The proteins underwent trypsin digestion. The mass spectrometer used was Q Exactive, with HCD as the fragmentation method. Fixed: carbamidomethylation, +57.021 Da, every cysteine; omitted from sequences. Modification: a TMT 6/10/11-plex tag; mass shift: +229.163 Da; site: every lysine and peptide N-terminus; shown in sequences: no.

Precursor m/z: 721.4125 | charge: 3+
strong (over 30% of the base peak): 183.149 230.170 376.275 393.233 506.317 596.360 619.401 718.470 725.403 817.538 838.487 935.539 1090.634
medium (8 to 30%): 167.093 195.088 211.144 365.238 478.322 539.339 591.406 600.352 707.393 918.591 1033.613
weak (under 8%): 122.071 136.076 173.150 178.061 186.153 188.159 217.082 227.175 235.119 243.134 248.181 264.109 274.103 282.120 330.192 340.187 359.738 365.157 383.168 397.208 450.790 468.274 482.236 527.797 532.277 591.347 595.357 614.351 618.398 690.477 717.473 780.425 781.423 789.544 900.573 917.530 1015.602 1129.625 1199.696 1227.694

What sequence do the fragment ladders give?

Charge 3+ and m/z 721.4125 put the neutral mass of the precursor at 2161.216 Da.

y series, read from the C-terminus, starting from water plus a proton (19.018):
y1 376.275: +357.257 = K(+229.16)
y2 539.339: +163.064 = Y
y3 596.360: +57.021 = G
y4 725.403: +129.043 = E
y5 838.487: +113.084 = L/I
y6 935.539: +97.052 = P
y8 1129.625: +194.086 = maybe G + H, or P + P; order not shown
Beyond the last y ion, up to the whole peptide (MH+): 1032.60 = a gap of unknown composition

Reading from the N-terminal end, the b series starts at a proton (1.007):
b1 393.233: +392.226 = Y with the terminal +229.16
b2 506.317: +113.084 = L/I
b3 619.401: +113.084 = L/I
b4 718.470: +99.069 = V
b5 817.538: +99.068 = V
b6 918.591: +101.053 = T
b7 1033.613: +115.022 = D
b8 1090.634: +57.021 = G
b9 1227.694: +137.060 = H

Calculated mass 2161.219 Da; matched peptide YLIVVTDGHPLEGYK. Note that the steps do not separate L from I.

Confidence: very high
Fragment matches: y(1) +K (376.28); y(2) +Y (539.34); y(3) +G (596.36); y(4) +E (725.40); y(5) +L (838.49); y(6) +P (935.54); y(6)(2+) (468.27); y(8) +GH (1129.63); b(1) +Y (393.23); b(2) +L (506.32); b(3) +I (619.40); b(4) +V (718.47); b(5) +V (817.54); b(6) +T (918.59); b(7) +D (1033.61); b(8) +G (1090.63); b(9) +H (1227.69); b(9)(2+) (614.35); y(4)-18 (707.39); y(6)-18 (917.53); y(7)-18(2+) (527.80); b(6)-18 (900.57); b(7)-18 (1015.60); a(1) (365.24); a(2) (478.32); a(3) (591.41); a(4) (690.48); a(5) (789.54); a(9) (1199.70); internal GH-28 (167.09); internal PL-28 (183.15); internal GH (195.09); internal PL (211.14); internal TD (217.08); internal LI (227.18); internal HP (235.12); internal LE (243.13); internal TDG (274.10); internal PLE (340.19); internal PLEG (397.21); immonium Y (136.08); tag ion (230.17)